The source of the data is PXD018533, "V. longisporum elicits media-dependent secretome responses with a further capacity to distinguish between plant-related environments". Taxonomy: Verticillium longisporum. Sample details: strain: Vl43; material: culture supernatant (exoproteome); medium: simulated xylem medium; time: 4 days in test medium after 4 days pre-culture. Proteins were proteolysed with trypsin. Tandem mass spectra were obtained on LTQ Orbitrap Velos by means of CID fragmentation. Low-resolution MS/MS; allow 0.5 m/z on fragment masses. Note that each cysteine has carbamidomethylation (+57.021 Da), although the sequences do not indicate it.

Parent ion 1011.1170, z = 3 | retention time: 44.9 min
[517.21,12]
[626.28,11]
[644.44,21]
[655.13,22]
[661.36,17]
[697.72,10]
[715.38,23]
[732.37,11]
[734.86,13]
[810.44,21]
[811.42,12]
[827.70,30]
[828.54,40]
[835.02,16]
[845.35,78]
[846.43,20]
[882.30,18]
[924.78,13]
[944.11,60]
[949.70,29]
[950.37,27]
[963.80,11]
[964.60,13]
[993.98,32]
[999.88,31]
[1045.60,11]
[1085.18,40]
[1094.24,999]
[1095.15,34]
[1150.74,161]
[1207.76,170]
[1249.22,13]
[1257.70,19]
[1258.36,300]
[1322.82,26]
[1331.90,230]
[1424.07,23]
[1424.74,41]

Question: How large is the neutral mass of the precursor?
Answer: First m/z − 1.00728, then × 3: 3030.329 Da.

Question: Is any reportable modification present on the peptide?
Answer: No, nothing to report.

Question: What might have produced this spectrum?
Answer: AIGQFTNIPYEETVCGYACSDHASANR
How sure: very high, 99%

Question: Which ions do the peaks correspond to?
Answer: b7-NH3 at 715.38 | b8-NH3 at 828.54 | b8 at 845.35 | b8 isotope at 846.43 | y19-H2O++ at 1085.18 | y19++ at 1094.24 | y20++ at 1150.74 | y21++ at 1207.76 | y22++ at 1258.36 | y23++ at 1331.90 | y25++ at 1424.07

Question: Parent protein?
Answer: Peptide hydrolase (BN1708_003889, A0A0G4LRW1), residues 292 to 318; it is shared, with other genes numbering 2.

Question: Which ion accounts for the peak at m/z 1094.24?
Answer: m/z 1094.24 = y19++; the last 19 residues (PYEETVCGYACSDHASANR), charge 2+.

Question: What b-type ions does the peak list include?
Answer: b8.